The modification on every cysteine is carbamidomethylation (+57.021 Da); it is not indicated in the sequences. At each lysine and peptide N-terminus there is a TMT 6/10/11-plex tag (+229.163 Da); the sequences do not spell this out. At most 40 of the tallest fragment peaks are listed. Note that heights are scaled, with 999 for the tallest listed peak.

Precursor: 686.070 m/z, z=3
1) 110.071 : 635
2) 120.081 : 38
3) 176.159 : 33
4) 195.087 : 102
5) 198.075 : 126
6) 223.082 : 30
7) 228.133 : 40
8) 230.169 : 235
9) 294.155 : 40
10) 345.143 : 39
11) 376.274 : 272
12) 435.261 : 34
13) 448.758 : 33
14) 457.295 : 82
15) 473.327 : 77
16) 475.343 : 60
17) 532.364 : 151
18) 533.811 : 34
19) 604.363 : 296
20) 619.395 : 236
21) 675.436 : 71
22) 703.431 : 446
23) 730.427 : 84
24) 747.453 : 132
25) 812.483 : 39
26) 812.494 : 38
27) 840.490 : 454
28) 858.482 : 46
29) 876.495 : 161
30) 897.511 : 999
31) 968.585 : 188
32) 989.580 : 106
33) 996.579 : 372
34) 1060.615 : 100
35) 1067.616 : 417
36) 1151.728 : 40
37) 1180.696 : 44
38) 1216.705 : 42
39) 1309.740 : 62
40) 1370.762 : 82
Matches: {"GVAFVHGVALEQSGVK": "almost certain, 99%"}
Modifications: only the fixed ones
Elemental formula: C88[13C]8H156N22[15N]2O25
Monoisotopic mass: 2055.1883 Da
Bonds covered: 13 of 15
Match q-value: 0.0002
Identified fragments:
b7	897.511
Imm-H	110.071
b6	840.490
b5	703.431
b9	1067.616
b8	996.579
b4	604.363
y1	376.274
y4	619.395
whole tag	230.169
a8	968.585
y6	876.495
y3	532.364
y5	747.453
y7	989.580
internal HG	195.087
y8	1060.615
y5-NH3	730.427
b3	457.295
a5	675.436
b11	1309.740
y2	475.343
y6-H2O	858.482
b10	1180.696
y10	1216.705
internal VHG	294.155
internal GVA	228.133
a6	812.494
Imm-F	120.081

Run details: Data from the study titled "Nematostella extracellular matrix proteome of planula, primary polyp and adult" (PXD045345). Derived from Nematostella vectensis. The sample: material: decellularized mesoglea (extracellular matrix). The proteins underwent trypsin digestion. The measurements were made on Q Exactive.